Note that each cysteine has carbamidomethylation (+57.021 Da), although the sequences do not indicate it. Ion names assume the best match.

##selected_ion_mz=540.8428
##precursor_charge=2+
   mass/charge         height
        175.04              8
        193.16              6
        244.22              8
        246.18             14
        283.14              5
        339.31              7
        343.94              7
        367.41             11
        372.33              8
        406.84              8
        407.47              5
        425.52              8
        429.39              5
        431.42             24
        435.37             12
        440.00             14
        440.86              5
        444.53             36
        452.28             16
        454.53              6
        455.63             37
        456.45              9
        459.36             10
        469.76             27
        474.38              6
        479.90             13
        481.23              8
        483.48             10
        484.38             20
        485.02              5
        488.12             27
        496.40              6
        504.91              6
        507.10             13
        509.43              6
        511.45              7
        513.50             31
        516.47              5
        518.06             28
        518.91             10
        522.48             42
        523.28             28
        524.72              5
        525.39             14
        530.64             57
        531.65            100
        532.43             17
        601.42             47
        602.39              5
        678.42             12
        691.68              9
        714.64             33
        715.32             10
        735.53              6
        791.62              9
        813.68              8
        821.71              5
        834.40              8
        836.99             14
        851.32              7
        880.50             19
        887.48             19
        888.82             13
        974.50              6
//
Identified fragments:
244.22,y2 +PK
372.33,y3 +K
459.36,y4 +S
530.64,y5 +A
601.42,y6 +A
714.64,y7 +L
813.68,y8 +V
407.47,y8²⁺
484.38,y10²⁺ +GP
367.41,b4
339.31,a4
531.65,precursor-H2O²⁺
602.39,y6+i
Leading candidate: LGPVLAASKPK
Match confidence: near certain
Chemical formula: C50H89N13O13; Monoisotopic mass: 1079.6703 Da; Precursor mass error: +0.7 ppm; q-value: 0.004; Source protein: SCP2 domain-containing protein (M408DRAFT_333086, A0A0C2W6P6); Position in protein: 116-126; Organism: Serendipita vermifera

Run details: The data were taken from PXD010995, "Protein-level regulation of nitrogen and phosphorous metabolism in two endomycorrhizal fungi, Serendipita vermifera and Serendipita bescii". The origin of the sample is Serendipita vermifera MAFF 305830. Sample conditions: method: 2D LC-MS/MS, LTQ Orbitrap. Cleaved with trypsin. MS2 resolution: low (0.5 m/z tolerance).